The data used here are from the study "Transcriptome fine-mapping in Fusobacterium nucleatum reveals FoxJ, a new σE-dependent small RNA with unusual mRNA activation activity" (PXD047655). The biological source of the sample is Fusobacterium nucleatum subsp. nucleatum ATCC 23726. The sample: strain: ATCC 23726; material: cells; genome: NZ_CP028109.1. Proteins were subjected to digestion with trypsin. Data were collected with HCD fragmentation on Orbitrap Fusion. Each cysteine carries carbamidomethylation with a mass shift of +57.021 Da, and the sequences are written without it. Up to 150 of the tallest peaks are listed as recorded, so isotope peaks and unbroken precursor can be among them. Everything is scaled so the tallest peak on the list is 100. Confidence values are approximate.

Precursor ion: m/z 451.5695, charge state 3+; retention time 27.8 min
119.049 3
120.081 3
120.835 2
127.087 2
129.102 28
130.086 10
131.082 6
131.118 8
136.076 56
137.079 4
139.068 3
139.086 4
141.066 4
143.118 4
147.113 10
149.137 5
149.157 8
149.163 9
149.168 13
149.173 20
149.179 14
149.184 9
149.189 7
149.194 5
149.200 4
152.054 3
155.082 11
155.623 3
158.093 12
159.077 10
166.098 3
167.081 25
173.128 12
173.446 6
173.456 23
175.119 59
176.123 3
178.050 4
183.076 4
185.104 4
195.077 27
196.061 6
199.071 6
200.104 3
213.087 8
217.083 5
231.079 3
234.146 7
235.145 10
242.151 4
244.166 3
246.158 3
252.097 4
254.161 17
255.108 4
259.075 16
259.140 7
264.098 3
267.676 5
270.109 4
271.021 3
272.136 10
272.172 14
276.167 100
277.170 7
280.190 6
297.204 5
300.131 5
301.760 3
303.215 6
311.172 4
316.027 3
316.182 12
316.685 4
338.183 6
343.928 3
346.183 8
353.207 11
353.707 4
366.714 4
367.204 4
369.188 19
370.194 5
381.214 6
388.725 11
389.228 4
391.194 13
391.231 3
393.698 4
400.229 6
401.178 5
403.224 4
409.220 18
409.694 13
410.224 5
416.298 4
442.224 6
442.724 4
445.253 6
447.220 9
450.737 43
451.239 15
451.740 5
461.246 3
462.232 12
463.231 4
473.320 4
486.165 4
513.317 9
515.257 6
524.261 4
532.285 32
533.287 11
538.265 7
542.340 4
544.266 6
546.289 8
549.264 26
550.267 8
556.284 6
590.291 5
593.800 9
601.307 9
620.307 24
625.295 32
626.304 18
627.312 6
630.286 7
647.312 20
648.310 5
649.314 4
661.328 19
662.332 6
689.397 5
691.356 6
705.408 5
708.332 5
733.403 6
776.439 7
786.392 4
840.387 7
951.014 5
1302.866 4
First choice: LKRDGYASADTR
Conf.: 0.99
Alternative assignments: nothing close
Modified residues: none; Molecular formula: C56H93N19O20; Monoisotopic mass: 1351.6844 Da; Mass error: +1.7 ppm; Precursor neutral mass: 1351.687 Da; Order taken from the database: L1-D4, G5-Y6
Identified fragments:
- immonium Y, 136.076
- immonium Y+i, 137.079
- y1-NH3, 158.093
- y1, 175.119
- y1+i, 176.123
- y2-NH3, 259.140
- y2, 276.167
- y2+i, 277.170
- b6^2, 367.204
- y3, 391.194
- internal KRD, 400.229
- y4, 462.232
- y4+i, 463.231
- b4, 513.317
- y5, 549.264
- y5+i, 550.267
- y6, 620.307
- a6, 705.408
- b6, 733.403
- y8, 840.387